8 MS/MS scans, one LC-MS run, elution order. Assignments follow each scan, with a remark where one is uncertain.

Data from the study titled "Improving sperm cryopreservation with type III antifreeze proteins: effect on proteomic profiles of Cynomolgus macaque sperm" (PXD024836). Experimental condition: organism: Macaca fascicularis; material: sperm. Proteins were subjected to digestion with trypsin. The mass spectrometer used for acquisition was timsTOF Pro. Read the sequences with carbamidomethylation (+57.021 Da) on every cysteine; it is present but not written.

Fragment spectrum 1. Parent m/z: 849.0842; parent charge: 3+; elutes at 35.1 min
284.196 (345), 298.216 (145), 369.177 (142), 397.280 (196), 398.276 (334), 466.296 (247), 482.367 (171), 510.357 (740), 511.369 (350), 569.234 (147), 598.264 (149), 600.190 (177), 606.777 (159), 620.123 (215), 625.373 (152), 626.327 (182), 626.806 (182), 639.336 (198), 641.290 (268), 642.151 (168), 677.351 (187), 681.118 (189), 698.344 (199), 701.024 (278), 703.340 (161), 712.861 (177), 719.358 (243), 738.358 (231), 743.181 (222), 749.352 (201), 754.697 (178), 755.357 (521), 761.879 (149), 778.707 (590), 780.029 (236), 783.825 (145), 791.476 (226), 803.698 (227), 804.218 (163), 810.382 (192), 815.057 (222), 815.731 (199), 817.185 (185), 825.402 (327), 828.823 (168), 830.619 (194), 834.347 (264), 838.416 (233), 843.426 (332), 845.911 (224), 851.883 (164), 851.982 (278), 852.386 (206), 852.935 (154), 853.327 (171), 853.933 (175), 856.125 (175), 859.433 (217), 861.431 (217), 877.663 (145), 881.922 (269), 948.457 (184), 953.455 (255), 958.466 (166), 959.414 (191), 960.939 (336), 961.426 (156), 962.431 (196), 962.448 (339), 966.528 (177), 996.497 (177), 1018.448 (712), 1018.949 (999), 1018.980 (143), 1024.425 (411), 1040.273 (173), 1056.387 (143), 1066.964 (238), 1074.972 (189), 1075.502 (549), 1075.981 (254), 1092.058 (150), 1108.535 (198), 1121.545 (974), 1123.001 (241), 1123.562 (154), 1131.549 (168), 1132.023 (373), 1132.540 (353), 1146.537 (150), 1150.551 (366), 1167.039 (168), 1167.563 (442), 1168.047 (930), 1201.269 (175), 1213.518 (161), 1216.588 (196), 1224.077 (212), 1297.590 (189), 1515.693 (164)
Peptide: LVALLDCAHDSTKPAQSSLYEAR
Match confidence: fairly high
Neutral mass: 2544.231 Da
Ions assigned:
738.36 y6
825.40 y7
953.46 y8
1121.55 y10
719.36 y13++
960.94 y17++
1018.45 y18++
1074.97 y19++
1131.55 y20++
1167.04 y21++
1216.59 y22++
284.20 b3
397.28 b4
510.36 b5
625.37 b6
1108.54 b10
712.86 b13++
1150.55 b21++
1123.00 y20-NH3++
482.37 a5
843.43 prec-NH3+++
1018.95 y18++ M+1

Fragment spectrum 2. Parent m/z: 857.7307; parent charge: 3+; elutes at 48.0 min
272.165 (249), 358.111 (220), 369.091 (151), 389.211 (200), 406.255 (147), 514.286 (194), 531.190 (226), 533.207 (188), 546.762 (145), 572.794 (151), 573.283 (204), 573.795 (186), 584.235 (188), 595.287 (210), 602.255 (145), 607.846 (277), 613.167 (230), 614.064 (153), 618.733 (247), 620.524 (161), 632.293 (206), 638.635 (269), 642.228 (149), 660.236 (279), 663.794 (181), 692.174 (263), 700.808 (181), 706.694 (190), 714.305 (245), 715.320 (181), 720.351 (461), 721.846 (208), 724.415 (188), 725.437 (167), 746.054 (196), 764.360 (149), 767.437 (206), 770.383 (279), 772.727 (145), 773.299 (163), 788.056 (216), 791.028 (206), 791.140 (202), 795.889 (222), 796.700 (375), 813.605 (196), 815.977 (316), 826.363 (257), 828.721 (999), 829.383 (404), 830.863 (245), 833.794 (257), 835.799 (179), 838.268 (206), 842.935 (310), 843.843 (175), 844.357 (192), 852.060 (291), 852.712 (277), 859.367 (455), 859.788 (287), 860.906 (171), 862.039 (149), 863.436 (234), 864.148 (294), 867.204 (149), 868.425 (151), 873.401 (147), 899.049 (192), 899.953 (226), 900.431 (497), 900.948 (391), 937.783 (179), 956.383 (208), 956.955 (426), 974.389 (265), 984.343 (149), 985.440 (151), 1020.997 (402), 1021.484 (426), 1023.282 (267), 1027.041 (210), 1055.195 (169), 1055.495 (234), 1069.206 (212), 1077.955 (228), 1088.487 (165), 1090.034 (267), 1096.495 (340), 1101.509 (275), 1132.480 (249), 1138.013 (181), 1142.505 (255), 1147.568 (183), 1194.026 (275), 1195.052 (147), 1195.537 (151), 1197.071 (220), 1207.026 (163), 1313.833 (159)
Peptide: SPWCQNPYVSAHPYCPLIEPR
Match confidence: fairly high
Neutral mass: 2570.170 Da
Ions assigned:
272.17 y2
514.29 y4
572.79 y9++
720.35 y12++
899.95 y15++
956.96 y16++
1021.00 y17++
1194.03 y19++
828.72 y20+++
531.19 b4
773.30 b6
1132.48 b9
714.31 b12++
844.36 b14++
642.23 b5-NH3
852.06 prec-NH3+++

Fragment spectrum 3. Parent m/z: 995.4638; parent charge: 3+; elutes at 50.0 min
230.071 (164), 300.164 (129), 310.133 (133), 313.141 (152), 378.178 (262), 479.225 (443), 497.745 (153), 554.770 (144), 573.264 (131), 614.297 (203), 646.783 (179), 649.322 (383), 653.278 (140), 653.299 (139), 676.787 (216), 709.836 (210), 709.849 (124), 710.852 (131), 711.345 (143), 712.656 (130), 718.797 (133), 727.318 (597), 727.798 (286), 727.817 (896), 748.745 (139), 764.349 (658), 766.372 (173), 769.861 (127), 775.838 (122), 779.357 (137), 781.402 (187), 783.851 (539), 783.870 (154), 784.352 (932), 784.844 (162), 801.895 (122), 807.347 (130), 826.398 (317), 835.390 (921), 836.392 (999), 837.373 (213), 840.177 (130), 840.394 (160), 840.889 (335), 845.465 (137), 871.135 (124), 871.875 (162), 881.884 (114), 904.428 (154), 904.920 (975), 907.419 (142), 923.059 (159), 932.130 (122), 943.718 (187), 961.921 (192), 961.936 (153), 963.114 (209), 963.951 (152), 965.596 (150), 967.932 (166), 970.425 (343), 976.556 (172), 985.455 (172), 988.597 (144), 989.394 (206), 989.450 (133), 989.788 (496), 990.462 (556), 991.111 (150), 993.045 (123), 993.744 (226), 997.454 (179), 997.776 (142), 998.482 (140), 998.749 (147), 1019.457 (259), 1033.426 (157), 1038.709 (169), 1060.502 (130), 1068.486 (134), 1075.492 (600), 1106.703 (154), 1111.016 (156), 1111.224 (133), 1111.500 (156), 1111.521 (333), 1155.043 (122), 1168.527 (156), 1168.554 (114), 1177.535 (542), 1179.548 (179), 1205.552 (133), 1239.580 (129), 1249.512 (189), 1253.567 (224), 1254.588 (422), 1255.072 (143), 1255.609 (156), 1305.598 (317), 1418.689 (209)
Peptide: TPGAVNACHISCNALLQDNIADAVTCAK
Match confidence: fairly high
Neutral mass: 2983.370 Da
Ions assigned:
378.18 y3
479.23 y4
649.32 y6
764.35 y7
835.39 y8
1177.54 y11
1305.60 y12
653.30 y12++
1418.69 y13
709.85 y13++
766.37 y14++
801.90 y15++
554.77 b11++
727.32 b14++
783.87 b15++
840.39 b16++
904.43 b17++
961.94 b18++
1075.49 b20++
1111.02 b21++
1168.55 b22++
1253.57 b24++
718.80 b14-NH3++
989.45 prec-H2O+++
989.79 prec-NH3+++
727.82 b14++ M+1
1111.52 b21++ M+1

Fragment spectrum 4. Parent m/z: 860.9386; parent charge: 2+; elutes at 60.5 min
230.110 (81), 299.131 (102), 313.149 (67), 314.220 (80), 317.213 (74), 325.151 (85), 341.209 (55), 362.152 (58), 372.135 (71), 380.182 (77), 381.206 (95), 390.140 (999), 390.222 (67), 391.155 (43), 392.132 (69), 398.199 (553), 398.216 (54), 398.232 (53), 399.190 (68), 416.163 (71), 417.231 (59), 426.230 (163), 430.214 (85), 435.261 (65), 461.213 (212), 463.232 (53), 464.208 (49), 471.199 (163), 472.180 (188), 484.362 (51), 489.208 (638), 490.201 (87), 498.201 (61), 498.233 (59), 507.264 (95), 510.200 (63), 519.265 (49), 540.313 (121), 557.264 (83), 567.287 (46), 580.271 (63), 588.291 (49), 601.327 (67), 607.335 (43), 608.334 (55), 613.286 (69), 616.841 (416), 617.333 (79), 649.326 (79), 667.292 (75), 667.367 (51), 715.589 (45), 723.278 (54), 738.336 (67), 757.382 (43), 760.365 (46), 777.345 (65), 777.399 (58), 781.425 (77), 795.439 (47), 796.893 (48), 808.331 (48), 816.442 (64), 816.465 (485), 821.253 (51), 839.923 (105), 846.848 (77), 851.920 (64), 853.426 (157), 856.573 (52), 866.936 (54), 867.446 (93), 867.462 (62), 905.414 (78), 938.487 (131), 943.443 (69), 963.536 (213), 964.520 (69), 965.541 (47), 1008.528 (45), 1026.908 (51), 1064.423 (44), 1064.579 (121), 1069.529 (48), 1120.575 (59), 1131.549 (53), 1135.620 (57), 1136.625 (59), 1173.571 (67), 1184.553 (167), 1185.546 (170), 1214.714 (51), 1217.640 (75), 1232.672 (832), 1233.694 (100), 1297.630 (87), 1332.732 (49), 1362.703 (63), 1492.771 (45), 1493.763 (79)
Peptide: TQCVPATFPLVFNAR
Match confidence: high
Neutral mass: 1719.863 Da
Ions assigned:
507.26 y4
816.47 y7
963.54 y8
1064.58 y9
1135.62 y10
1232.67 y11
616.84 y11++
230.11 b2
390.14 b3
489.21 b4
905.41 b8
608.33 y11-NH3++
372.14 b3-H2O
471.20 b4-H2O
472.18 b4-NH3
362.15 a3
461.21 a4
1136.63 y10 M+1

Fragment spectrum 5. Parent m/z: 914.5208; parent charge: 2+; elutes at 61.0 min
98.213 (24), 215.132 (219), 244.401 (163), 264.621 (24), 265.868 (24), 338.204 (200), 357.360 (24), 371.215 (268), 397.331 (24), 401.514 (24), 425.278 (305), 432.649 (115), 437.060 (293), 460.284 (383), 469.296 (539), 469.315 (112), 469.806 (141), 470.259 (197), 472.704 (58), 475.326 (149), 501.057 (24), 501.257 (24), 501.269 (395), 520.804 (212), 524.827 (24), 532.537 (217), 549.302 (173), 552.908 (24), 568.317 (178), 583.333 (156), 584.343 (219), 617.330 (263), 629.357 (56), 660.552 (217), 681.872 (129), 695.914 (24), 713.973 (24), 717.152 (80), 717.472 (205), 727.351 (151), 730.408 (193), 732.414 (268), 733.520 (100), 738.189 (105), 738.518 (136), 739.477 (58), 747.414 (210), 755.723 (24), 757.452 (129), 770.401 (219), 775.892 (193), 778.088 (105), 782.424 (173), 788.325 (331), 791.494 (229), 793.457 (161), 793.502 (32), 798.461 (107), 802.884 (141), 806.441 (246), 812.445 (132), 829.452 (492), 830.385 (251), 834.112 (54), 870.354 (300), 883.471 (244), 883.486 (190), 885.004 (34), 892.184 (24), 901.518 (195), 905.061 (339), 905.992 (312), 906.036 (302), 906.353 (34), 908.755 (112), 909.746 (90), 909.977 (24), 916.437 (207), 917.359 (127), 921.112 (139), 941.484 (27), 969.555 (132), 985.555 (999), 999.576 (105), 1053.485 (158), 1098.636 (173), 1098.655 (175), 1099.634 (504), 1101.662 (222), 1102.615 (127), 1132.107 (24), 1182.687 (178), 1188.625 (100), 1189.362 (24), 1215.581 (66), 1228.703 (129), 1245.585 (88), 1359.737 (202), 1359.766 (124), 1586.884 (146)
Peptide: EILLNFIGVTVKPEQK
Match confidence: high
Neutral mass: 1827.027 Da
Ions assigned:
501.27 y4
629.36 y5
985.56 y9
1098.66 y10
1359.77 y12
793.46 y14++
469.30 b4
583.33 b5
730.41 b6
999.58 b9
812.45 y7-NH3
1228.70 y11-NH3
338.20 b3-H2O
883.49 b8-NH3
1182.69 b11-NH3
906.04 prec-NH3++

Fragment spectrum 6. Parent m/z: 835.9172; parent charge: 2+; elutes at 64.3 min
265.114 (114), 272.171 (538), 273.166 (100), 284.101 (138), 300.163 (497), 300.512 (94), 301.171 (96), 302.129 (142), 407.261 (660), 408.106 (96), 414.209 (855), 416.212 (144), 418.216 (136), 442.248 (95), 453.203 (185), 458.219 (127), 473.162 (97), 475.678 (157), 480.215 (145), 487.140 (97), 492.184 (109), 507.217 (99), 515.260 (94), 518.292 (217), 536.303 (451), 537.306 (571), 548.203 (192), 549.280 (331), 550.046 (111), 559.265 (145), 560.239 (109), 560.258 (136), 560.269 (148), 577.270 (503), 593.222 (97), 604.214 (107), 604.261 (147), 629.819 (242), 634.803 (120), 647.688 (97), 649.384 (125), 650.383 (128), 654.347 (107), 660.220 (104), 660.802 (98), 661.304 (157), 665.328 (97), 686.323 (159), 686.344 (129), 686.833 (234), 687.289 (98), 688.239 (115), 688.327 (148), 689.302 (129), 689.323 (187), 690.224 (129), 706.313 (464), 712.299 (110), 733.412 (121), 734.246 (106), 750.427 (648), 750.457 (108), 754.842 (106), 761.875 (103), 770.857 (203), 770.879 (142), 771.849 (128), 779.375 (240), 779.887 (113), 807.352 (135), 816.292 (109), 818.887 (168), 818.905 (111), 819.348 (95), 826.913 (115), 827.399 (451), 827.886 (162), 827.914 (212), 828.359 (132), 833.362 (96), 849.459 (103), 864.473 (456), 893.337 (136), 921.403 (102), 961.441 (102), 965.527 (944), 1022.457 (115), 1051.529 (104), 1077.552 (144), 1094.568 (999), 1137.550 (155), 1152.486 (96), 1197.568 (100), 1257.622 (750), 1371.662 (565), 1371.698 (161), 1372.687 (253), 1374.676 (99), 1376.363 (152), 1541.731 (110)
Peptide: LWNYETNTLELFK
Match confidence: low
Close rivals: IWNYETNTLELFK [low]
Neutral mass: 1669.820 Da
Ions assigned, assuming the first:
407.26 y3
536.30 y4
649.38 y5
750.43 y6
864.47 y7
965.53 y8
1094.57 y9
1257.62 y10
1371.66 y11
686.34 y11++
779.38 y12++
300.16 b2
414.21 b3
577.27 b4
706.31 b5
807.35 b6
921.40 b7
1022.46 b8
518.29 y4-H2O
733.41 y6-NH3
770.86 y12-NH3++
559.27 b4-H2O
560.24 b4-NH3
272.17 a2
549.28 a4
826.91 prec-H2O++
827.40 prec-NH3++
458.22 internal-NTLE

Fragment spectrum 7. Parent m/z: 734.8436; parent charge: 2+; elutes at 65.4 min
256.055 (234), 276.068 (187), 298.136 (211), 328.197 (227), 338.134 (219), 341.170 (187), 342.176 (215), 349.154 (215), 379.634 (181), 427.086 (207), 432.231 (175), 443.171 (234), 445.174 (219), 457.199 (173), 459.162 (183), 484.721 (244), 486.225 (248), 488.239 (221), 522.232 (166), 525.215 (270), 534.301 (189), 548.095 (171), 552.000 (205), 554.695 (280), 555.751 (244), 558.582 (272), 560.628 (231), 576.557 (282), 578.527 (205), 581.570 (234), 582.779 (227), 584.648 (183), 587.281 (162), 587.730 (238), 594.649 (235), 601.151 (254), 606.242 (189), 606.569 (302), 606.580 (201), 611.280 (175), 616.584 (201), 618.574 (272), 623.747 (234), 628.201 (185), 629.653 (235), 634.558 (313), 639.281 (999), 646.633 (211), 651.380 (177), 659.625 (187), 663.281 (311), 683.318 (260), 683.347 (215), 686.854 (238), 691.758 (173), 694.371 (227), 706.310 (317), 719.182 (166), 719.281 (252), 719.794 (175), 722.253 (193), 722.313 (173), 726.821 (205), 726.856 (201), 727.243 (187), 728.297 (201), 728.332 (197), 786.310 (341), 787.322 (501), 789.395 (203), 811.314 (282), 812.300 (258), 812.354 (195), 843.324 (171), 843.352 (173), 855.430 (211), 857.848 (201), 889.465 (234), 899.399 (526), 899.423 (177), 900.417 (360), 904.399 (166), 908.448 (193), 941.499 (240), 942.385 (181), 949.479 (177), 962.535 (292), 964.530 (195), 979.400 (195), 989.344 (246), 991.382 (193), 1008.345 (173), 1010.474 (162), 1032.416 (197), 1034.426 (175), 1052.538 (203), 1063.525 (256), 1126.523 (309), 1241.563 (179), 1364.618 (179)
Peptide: DVQNILM(ox)YWDR
Match confidence: fairly high
Neutral mass: 1467.673 Da
Ions assigned:
639.28 y4
786.31 y5
899.40 y6
1126.52 y8
457.20 b4
722.31 y5-CH4SO

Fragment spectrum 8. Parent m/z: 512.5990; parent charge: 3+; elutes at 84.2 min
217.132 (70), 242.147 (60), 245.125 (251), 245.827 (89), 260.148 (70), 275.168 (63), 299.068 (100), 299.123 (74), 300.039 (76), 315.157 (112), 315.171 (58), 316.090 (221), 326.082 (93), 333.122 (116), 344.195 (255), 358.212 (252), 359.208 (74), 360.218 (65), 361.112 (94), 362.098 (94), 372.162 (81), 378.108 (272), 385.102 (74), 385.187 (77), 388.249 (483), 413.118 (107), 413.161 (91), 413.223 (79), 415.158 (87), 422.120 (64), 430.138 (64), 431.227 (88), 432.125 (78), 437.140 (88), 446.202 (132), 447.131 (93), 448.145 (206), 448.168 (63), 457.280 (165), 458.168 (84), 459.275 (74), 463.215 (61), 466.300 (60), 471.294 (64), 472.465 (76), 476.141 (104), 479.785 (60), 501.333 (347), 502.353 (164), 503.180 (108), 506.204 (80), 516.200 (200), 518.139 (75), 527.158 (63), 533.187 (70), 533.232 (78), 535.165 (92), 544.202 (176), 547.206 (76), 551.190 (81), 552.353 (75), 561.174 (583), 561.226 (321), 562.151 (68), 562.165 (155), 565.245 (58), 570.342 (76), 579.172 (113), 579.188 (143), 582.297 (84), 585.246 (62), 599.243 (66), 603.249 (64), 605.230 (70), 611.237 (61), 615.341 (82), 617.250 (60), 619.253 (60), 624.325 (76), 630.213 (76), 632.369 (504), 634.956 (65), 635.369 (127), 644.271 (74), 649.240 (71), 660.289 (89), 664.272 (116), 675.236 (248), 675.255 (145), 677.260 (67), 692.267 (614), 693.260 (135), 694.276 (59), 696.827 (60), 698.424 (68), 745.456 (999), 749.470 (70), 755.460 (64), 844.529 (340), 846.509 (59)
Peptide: MDMSNIVLMLIQK
Match confidence: high
Neutral mass: 1534.775 Da
Ions assigned:
275.17 y2
388.25 y3
501.33 y4
632.37 y5
745.46 y6
844.53 y7
378.11 b3
579.19 b5
692.27 b6
615.34 y5-NH3
447.13 b4-H2O
561.17 b5-H2O
562.17 b5-NH3
675.26 b6-NH3
551.19 a5
664.27 a6
344.20 internal-VLM
358.21 internal-LML
446.20 internal-MSNI
448.15 internal-DMSN
457.28 internal-IVLM
471.29 internal-LMLI